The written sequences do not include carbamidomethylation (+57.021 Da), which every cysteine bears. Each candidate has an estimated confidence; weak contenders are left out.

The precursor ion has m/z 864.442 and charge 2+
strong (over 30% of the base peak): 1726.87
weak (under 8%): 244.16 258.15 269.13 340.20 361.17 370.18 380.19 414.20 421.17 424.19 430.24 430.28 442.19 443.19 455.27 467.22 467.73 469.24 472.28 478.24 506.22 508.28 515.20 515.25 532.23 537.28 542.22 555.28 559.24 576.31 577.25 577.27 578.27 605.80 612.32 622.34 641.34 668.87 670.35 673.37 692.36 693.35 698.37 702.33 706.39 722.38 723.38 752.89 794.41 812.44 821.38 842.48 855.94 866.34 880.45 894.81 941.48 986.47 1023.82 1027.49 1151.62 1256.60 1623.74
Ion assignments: b4 506.22, y2 244.16, y3 430.24, y10²⁺ 576.31, y10 1151.62, b5 577.25, y7-H2O 794.41, b5-H2O 559.24
Top candidate: YNDLAPNKPAVDWPK (prob. 90%)
Modifications: none
Calculated monoisotopic mass: 1726.8679 Da
Matched intensity: 9%
Backbone bonds with an ion: 4 of 14
Neutral mass: 1726.869 Da
Order taken from the database: Y1-L4, P6-D12, P14-K15

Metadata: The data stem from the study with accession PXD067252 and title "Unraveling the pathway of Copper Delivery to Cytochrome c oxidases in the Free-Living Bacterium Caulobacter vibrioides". The biological source of the sample is Caulobacter vibrioides NA1000. Sample details: strain: NA1000; material: whole cells. The peptides come from proteins digested with trypsin. Tandem mass spectra were obtained on timsTOF Pro.